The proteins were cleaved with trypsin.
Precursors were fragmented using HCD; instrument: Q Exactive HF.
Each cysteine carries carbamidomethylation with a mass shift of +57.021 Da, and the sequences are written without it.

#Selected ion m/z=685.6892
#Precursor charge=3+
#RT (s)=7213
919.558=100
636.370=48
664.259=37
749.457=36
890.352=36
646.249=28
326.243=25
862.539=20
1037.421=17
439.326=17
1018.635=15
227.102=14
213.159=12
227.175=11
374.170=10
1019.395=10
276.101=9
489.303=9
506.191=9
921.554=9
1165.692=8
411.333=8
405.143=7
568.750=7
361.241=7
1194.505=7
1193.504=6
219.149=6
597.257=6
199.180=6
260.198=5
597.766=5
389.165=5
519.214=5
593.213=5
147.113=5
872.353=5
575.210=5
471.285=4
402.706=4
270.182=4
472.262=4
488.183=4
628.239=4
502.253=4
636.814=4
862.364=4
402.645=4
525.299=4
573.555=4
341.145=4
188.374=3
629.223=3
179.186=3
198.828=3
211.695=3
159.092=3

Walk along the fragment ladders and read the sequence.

Precursor: m/z 685.6892; charge: 3+; neutral mass: 2054.046 Da.

y ladder (C-terminus first), start = water + proton (19.018):
y1 147.113: +128.095 = K
y2 260.198: +113.085 = L/I
y3 361.241: +101.043 = T
y4 489.303: +128.062 = Q
y5 636.370: +147.067 = F
y6 749.457: +113.087 = L/I
y7 862.539: +113.082 = L/I
y8 919.558: +57.019 = G
y9 1018.635: +99.077 = V
y10 1165.692: +147.057 = F
Step from the final y ion to the whole peptide (MH+): 889.36 = residues not identified by this step

b-ion ladder, read starting at the N-terminus, from a single proton (1.007):
b2 276.101: +275.094 = a gap (could be M(+15.99) + Q, in either order)
b3 405.143: +129.042 = E
b4 506.191: +101.048 = T
b6 664.259: +158.068 = a gap (could be A + S, or G + T, in either order)
b8 890.352: +226.093 = a gap (could be E + P, in either order)
b9 1037.421: +147.069 = F
b 1193.504: +156.083 = a gap (could be R, or G + V, in either order)

These singly charged ions give only part of the sequence: {275.094}ET{158.068}{226.093}FVGLLFQTLK. I and L are not distinguished.

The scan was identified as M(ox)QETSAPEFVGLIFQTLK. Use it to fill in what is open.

The gap of 275.094 is M(ox)Q, calculated 275.094.
The gap of 158.068 is SA, calculated 158.069.
The gap of 226.093 is PE, calculated 226.095.
Total: 2054.039 Da calculated, 2054.046 Da from the precursor.

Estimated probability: 99%
Assigned peaks: 147.113 -> y1, 199.180 -> internal-LI-CO, 227.102 -> internal-PE, 227.175 -> internal-LI, 260.198 -> y2, 270.182 -> internal-VGL, 276.101 -> b2, 341.145 -> b3-CH4SO, 361.241 -> y3, 374.170 -> internal-PEF, 389.165 -> internal-ETSA, 405.143 -> b3, 488.183 -> b4-H2O, 489.303 -> y4, 506.191 -> b4, 575.210 -> b5-H2O, 636.370 -> y5, 646.249 -> b6-H2O, 664.259 -> b6, 749.457 -> y6, 862.364 -> a8, 862.539 -> y7, 872.353 -> b8-H2O, 890.352 -> b8, 919.558 -> y8, 1018.635 -> y9, 1037.421 -> b9, 1165.692 -> y10, 1193.504 -> b11, 1194.505 -> b11 isotope